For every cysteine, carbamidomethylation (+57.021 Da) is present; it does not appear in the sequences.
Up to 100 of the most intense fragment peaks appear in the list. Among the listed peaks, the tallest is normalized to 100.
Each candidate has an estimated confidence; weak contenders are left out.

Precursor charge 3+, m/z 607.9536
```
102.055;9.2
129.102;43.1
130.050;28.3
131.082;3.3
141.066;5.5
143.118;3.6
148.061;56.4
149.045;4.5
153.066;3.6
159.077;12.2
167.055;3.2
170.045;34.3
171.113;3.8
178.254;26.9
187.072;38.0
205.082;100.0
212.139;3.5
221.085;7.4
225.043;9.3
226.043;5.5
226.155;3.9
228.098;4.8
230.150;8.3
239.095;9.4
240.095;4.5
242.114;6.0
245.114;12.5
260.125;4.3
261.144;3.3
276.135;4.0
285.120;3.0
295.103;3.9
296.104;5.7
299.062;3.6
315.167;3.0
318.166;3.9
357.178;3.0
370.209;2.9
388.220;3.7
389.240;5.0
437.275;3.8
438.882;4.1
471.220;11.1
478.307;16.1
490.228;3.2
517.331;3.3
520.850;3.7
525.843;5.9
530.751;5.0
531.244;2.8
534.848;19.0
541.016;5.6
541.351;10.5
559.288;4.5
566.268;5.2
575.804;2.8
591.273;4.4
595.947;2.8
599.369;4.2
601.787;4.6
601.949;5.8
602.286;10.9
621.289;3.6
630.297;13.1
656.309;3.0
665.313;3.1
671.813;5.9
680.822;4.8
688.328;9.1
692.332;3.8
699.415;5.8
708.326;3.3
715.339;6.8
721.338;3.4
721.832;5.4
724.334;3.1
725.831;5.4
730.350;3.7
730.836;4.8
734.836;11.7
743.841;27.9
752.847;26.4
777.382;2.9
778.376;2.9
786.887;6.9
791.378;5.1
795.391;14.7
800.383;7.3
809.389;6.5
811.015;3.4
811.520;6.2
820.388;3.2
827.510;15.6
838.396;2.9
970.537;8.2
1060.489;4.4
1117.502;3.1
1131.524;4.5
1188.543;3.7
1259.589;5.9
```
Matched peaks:
m/z 148.061: y1
m/z 205.082: y2
m/z 318.166: y3
m/z 159.077: b2
m/z 260.125: b3
m/z 388.220: b4
m/z 559.288: b6
m/z 688.328: b7
m/z 1060.489: b10
m/z 530.751: b10++
m/z 1131.524: b11
m/z 566.268: b11++
m/z 601.787: b12++
m/z 1259.589: b13
m/z 630.297: b13++
m/z 680.822: b14++
m/z 724.334: b15++
m/z 752.847: b16++
m/z 809.389: b17++
m/z 130.050: y1-H2O
m/z 187.072: y2-H2O
m/z 357.178: y4-H2O
m/z 1117.502: y12-NH3
m/z 141.066: b2-H2O
m/z 242.114: b3-H2O
m/z 370.209: b4-H2O
m/z 621.289: b13-H2O++
m/z 671.813: b14-H2O++
m/z 715.339: b15-H2O++
m/z 743.841: b16-H2O++
m/z 800.383: b17-H2O++
m/z 131.082: a2
m/z 601.949: p-H2O+++
m/z 143.118: int. GL-CO
m/z 171.113: int. GL
m/z 212.139: int. TK-H2O
m/z 230.150: int. TK
m/z 315.167: int. SGLG
m/z 102.055: imm. E
m/z 602.286: p-H2O+++ M+1
Putative peptide: GTTKGNEKEDAAGTSGLGE
Match probability: 0.99
Modifications: none | Theoretical neutral mass: 1820.8388 Da | Precursor error: +0.1 ppm | Share of listed intensity explained: 52% | Backbone bonds with an ion: 14 of 18 | Order not fixed by the main ion series: G1-T2, G5-N6, K8-D10

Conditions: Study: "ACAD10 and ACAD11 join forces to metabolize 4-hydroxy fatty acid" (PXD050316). Species sampled: Homo sapiens. The proteins had been digested by Glu-C. Tandem mass spectra were obtained on Orbitrap Fusion Lumos by means of HCD fragmentation.